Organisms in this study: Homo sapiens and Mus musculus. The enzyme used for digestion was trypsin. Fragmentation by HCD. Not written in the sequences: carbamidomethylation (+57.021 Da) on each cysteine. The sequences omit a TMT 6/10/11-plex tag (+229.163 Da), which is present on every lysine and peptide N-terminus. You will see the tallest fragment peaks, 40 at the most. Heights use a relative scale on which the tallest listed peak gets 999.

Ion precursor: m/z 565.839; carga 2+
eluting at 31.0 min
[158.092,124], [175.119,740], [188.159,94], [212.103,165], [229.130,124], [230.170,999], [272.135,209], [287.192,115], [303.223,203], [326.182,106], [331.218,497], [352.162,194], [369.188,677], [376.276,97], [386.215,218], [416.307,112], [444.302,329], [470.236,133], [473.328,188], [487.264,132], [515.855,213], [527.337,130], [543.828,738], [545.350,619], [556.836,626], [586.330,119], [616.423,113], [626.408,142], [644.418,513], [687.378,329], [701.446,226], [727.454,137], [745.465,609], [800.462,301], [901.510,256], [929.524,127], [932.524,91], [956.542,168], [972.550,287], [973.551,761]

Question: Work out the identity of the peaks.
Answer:
175.119 y1 +R
386.215 y3 +PN
487.264 y4 +T
586.330 y5 +V
687.378 y6 +T
800.462 y7 +I
331.218 b1 +T
444.302 b2 +I
545.350 b3 +T
644.418 b4 +V
745.465 b5 +T
158.092 y1-NH3
272.135 y2-NH3
369.188 y3-NH3
470.236 y4-NH3
527.337 b3-H2O
626.408 b4-H2O
727.454 b5-H2O
303.223 a1
416.307 a2
616.423 a4
556.836 p-H2O^2
212.103 internal PN
230.170 whole tag

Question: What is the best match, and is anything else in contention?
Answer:
1) TITVTPNR [very high, 99%]